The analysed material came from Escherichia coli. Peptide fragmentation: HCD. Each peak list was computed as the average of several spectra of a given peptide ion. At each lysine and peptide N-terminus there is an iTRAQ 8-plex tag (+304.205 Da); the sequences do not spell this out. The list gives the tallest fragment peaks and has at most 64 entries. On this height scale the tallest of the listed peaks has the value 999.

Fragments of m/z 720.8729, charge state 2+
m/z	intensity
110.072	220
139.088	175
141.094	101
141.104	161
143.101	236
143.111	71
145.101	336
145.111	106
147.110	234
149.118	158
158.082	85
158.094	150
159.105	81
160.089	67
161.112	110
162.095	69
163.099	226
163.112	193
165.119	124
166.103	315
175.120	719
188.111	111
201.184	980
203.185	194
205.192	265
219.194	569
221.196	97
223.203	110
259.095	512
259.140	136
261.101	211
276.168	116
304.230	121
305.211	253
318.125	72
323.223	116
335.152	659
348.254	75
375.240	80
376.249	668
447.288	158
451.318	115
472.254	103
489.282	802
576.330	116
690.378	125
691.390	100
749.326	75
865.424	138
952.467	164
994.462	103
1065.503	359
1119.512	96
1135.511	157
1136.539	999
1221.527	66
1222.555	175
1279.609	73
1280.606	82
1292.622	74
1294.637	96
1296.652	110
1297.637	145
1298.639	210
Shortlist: {"AAENFDNVTR": "very strong, 99%"}
Elemental formula: C54[13C]7H97N18[15N]O21 | Monoisotopic mass: 1439.7312 Da | Share of listed intensity explained: 31% | Source protein: Protein AsmA (asmA, P28249) | Residues: 483-492 | Organism: Escherichia coli | Order not fixed by the main ion series: F5-D6
Assigned peaks:
- y4, 489.282
- y1, 175.120
- b1, 376.249
- y9, 1065.503
- cleaved tag, 305.211
- b6, 952.467
- b2, 447.288
- y1-NH3, 158.094
- y7, 865.424
- y2-NH3, 259.140
- b4, 690.378
- y2, 276.168
- b3, 576.330
- y8, 994.462
- y4-NH3, 472.254
- b4 13C, 691.390
- y3, 375.240
- a1, 348.254